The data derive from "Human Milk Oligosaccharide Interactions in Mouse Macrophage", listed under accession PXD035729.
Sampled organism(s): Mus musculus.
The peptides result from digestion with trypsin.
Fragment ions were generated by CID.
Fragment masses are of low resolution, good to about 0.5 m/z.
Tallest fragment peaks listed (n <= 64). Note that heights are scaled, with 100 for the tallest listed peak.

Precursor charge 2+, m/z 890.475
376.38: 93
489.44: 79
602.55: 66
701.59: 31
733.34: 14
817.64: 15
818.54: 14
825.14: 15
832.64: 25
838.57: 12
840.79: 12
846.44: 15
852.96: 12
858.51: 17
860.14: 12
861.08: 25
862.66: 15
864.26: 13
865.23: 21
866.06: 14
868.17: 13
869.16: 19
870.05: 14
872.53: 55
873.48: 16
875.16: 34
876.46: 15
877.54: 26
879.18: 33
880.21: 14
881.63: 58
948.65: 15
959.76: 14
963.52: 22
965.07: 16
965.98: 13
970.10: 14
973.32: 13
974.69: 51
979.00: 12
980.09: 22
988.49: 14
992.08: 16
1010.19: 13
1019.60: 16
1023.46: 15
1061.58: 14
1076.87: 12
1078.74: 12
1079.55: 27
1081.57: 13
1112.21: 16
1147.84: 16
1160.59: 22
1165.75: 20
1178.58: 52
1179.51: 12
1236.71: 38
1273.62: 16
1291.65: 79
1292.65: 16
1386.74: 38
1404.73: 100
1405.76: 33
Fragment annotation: b13 at 1404.73 | y1 at 376.38 | y2 at 489.44 | b12 at 1291.65 | y3 at 602.55 | precursor-H2O²⁺ at 881.63 | b11 at 1178.58 | y9 at 1236.71 | b13-H2O at 1386.74 | b13 M+1 at 1405.76 | y4 at 701.59 | b10 at 1079.55 | y5 at 832.64 | b11-H2O at 1160.59 | y6 at 963.52 | y8 at 1165.75 | b12-H2O at 1273.62 | b12 M+1 at 1292.65 | b10-H2O or y7-NH3 at 1061.58 | y7 at 1078.74 | b11 M+1 at 1179.51
Matches:
  DLDTVASDMMVLLK[TMT6plex] [0.99]
Modified residues: a TMT 6/10/11-plex tag on K14 | Monoisotopic mass: 1778.9361 Da | Explained intensity: 53% | Cleavages seen: 9 of 13 | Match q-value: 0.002 | Protein match: Retinoid-inducible serine carboxypeptidase (Scpep1, Q920A5) | Residues whose order the peaks leave open: D1-V5